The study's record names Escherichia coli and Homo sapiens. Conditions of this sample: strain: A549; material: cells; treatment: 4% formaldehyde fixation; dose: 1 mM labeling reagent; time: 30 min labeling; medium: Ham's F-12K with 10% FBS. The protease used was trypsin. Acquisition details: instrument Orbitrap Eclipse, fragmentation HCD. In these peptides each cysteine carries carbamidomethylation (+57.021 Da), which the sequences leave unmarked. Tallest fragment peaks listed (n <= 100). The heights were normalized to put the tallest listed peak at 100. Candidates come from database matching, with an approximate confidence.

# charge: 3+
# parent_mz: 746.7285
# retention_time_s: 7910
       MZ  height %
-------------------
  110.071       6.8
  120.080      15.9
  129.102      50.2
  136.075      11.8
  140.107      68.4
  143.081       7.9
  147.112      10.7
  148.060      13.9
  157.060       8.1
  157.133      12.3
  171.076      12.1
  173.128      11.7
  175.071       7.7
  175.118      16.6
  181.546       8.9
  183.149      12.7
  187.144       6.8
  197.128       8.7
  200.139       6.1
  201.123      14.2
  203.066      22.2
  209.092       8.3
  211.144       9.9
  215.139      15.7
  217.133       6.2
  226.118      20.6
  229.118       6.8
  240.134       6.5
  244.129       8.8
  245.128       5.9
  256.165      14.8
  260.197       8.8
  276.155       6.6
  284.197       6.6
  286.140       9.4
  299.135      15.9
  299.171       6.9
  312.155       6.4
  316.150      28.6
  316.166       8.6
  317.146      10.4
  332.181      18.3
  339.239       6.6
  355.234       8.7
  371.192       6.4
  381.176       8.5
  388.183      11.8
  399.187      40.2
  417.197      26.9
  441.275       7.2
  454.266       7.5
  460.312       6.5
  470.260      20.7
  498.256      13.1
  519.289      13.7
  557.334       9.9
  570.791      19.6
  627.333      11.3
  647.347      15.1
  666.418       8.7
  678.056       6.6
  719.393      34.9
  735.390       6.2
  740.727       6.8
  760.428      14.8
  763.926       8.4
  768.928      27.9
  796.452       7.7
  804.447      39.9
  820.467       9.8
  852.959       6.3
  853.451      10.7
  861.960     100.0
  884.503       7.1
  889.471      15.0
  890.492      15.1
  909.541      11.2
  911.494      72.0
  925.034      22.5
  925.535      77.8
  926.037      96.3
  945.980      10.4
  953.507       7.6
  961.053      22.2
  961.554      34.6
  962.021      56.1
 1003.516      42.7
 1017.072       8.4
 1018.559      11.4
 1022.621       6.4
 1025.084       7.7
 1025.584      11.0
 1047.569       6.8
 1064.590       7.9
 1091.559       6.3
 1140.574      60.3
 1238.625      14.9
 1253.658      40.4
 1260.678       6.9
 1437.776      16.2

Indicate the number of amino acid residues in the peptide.
The peptide has 20 residues.

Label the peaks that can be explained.
y1 +R 175.118, y5 519.289, y6 +Q 647.347, y7 +L 760.428, y8 +E 889.471, y9 +N 1003.516, y10 +H 1140.574, y10++ 570.791, y11 +L 1253.658, y11++ 627.333, y12 +K[+56.0262] 1437.776, y12++ 719.393, y13++ +V 768.928, y14++ +A 804.447, y15++ +D 861.960, y16++ +V 911.494, y17++ +T 962.021, y18++ +L 1018.559, b2 +SD 203.066, b3 +L 316.150, b4 +T 417.197, y15-H2O++ 852.959, y15-NH3++ 853.451, y17-NH3++ 953.507, b4-H2O 399.187, b5-H2O 498.256, a2 175.071, precursor-H2O+++ 740.727, int TV-CO 173.128, int LT-CO 187.144, int LT-H2O 197.128, int TV 201.123, int LT 215.139, int DL 229.118, int VK[+56.0262] 284.197, int VDA 286.140, int AVK[+56.0262] 355.234, int ELQ 371.192, int DAVK[+56.0262] 470.260, imm. H 110.071

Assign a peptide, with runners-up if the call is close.
SDLTVDAVK[+56.0262]LHNELQSGSLR (confidence 0.90)

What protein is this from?
RRP12-like protein (RRP12, Q5JTH9, Homo sapiens), residues 49 to 68.

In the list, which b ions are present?
b2, b3 and b4.

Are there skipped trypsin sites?
It has none.